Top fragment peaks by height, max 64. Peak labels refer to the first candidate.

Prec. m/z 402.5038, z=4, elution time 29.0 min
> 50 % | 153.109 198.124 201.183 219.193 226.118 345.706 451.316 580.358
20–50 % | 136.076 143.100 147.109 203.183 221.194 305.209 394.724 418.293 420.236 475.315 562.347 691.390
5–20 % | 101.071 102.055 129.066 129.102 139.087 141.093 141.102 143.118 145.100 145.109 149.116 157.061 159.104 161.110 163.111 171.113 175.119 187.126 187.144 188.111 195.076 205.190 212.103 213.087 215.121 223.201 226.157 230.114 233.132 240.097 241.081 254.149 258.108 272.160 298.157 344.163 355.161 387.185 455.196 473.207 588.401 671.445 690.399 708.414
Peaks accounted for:
451.32	y1
580.36	y2
345.71	y3-18(2+)
691.39	y3-17
475.32	b2
562.35	y2-18
305.21	tag ion
394.72	y4-17(2+)
418.29	b1
101.07	imm(Q)
708.41	y3
355.16	int(PQE)
254.15	int(GIT-18)
690.40	y3-18
102.06	imm(E)
588.40	b3
272.16	int(GIT)
Plausible peptides:
  (itraq8)-LGITLPQEK(itraq8) (confidence 99%)
Mods: an iTRAQ 8-plex tag on the N-terminus and an iTRAQ 8-plex tag on K9 | Elemental formula: C59[13C]14H127N17[15N]2O20 | Mass error: -3.4 ppm | Source protein: DNA-directed RNA polymerase subunit alpha (rpoA, B0JY38) | Residues: 303-311 | Organism: Microcystis aeruginosa | Precursor neutral mass: 1605.986 Da | Residues the ladder does not order: T4-P6

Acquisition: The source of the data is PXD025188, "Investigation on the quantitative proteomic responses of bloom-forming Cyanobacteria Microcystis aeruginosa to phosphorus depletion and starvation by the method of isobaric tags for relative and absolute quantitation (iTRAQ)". Sample from Microcystis aeruginosa. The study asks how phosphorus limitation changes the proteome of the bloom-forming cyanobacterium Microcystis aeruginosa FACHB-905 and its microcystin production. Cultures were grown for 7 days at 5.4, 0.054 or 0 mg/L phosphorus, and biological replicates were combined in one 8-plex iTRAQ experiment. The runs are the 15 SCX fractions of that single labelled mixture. Proteolysis: trypsin. Instrument used: Q Exactive HF. Fragmentation used: HCD.